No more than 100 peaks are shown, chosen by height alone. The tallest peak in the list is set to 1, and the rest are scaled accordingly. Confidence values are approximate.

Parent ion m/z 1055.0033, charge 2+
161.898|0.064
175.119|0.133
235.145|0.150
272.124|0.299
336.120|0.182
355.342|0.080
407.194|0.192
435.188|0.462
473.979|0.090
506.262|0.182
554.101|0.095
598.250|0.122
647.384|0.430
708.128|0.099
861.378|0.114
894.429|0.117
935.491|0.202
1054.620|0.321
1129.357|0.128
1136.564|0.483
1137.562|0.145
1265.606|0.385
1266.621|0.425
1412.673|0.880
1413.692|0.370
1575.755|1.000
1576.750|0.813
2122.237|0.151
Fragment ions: 175.119 -> y1, 647.384 -> y5, 935.491 -> y8, 1136.564 -> y10, 1265.606 -> y11, 1412.673 -> y12, 1575.755 -> y13, 272.124 -> b3, 435.188 -> b4, 407.194 -> a4, 336.120 -> int(GDY), 1137.562 -> y10 M+1, 1266.621 -> y11 M+1, 1576.750 -> y13 M+1
Match: VGDYVYFENSSSNPYLVR (firm)
Molecular formula: C96H137N23O31; Mass error: +3.3 ppm; Bond coverage: 9 of 17; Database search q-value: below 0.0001; Stretches of unproven order: V1-D3, N9-S10, S11-N13, P14-V17

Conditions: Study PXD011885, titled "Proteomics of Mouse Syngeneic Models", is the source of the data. Organism: Mus musculus. Recorded for this sample: strain: EMT6; tumor type: breast cancer; extract: membrane-enriched fraction. The digest was prepared with trypsin. Spectra were recorded on Q Exactive using HCD fragmentation.